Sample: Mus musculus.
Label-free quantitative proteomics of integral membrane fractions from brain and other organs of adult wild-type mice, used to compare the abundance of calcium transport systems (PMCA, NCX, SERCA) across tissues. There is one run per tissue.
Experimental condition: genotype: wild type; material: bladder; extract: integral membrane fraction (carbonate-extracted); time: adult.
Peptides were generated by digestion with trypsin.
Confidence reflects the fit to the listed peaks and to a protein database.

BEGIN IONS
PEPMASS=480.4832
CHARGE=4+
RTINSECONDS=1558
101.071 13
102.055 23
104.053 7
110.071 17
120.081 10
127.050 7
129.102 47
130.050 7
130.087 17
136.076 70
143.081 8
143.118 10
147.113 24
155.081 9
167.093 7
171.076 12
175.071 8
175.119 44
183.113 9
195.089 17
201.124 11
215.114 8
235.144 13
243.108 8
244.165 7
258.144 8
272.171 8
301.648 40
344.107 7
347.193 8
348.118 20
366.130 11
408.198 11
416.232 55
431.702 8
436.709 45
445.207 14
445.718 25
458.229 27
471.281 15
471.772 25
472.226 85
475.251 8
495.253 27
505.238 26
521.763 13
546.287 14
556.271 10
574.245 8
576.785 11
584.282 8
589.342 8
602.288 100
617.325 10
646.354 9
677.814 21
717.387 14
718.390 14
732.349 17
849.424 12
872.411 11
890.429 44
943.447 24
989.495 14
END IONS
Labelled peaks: 175.119 -> y1 | 505.238 -> y4 | 602.288 -> y5 | 301.648 -> y5 2+ | 195.089 -> b2 | 574.245 -> b5 | 408.198 -> b8 2+ | 872.411 -> b9 | 436.709 -> b9 2+ | 943.447 -> b10 | 472.226 -> b10 2+ | 521.763 -> b11 2+ | 584.282 -> y5-H2O | 556.271 -> b12-H2O 2+ | 167.093 -> a2 | 258.144 -> int AVS | 101.071 -> Imm-Q | 102.055 -> Imm-E | 110.071 -> Imm-H
Candidates, best first:
1. GHQGH(cam)VAAGAVSSTPSNER	0.65
Observed mass: 1917.904 Da